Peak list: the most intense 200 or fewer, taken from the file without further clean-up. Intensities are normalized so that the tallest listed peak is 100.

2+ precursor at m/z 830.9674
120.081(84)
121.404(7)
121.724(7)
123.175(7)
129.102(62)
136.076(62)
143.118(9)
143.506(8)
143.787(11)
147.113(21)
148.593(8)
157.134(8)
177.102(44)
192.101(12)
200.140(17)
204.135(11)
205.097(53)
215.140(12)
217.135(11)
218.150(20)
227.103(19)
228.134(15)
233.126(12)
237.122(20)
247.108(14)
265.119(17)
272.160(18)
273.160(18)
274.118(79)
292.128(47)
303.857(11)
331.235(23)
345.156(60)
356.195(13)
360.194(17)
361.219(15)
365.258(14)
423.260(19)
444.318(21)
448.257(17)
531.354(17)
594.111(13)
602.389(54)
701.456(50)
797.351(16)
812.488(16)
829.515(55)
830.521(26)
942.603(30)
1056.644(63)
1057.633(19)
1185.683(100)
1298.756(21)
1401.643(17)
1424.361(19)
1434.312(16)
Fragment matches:
147.11,y1
218.15,y2
331.24,y3
444.32,y4
531.35,y5
602.39,y6
701.46,y7
942.60,y9
1056.64,y10
1185.68,y11
1298.76,y12
205.10,b2
292.13,b3
129.10,y1-H2O
200.14,y2-H2O
812.49,y8-NH3
274.12,b3-H2O
345.16,b4-H2O
177.10,a2
228.13,internal NL
272.16,internal SAL
356.20,internal NLQ
120.08,immonium F
1057.63,y10 13C
Sequences that fit:
  GFSALENLQVASILAK (0.50)
  GFSALENLQVASIIAK (0.50)
Precursor neutral mass: 1659.920 Da

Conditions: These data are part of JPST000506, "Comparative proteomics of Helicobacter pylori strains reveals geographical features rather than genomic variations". Recorded for this sample: organism: Helicobacter pylori. The digest was prepared with trypsin.